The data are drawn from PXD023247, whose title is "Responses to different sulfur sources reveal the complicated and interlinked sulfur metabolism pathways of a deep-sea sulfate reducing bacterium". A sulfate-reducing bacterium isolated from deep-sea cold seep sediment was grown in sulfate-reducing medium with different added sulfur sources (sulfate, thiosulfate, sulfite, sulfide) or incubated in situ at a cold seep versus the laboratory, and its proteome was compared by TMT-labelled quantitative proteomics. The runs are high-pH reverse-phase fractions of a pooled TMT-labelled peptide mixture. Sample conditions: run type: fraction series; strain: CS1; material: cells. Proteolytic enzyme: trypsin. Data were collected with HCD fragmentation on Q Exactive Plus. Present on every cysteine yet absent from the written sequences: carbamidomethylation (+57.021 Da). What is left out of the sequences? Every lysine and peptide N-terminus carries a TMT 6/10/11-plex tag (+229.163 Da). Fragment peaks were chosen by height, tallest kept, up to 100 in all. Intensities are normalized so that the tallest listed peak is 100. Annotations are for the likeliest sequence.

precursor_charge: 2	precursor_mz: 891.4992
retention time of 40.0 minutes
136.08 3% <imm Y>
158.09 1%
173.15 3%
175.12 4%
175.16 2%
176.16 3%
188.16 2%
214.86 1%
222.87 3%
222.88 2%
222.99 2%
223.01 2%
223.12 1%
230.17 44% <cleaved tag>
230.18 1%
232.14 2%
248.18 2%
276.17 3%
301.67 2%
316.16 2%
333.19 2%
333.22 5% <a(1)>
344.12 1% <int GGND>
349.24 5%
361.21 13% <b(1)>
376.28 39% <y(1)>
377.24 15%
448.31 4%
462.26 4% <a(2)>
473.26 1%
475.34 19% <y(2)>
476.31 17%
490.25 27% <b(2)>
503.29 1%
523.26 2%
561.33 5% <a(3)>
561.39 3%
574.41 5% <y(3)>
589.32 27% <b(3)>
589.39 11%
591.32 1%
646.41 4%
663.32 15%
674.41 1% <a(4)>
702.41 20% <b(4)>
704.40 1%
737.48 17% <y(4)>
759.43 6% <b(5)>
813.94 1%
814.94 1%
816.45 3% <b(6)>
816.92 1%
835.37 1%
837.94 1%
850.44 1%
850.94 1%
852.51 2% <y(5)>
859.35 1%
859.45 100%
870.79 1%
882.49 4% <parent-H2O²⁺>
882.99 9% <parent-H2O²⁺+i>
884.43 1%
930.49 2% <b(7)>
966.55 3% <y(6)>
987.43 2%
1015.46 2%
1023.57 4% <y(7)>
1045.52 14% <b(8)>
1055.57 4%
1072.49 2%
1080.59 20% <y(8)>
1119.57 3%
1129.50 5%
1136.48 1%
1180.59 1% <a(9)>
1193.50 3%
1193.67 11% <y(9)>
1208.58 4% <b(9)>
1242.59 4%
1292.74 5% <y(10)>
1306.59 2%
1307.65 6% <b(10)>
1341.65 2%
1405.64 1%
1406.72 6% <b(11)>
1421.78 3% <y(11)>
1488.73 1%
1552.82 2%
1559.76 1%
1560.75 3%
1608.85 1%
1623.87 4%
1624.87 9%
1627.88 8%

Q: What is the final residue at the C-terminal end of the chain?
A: Lysine (K)

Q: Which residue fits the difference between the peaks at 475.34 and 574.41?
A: The difference is 99.07, which corresponds to valine (V), residue mass 99.07.

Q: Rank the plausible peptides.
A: MEVIGGNDYVVK (99%)

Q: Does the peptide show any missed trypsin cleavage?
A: Missed sites: 0.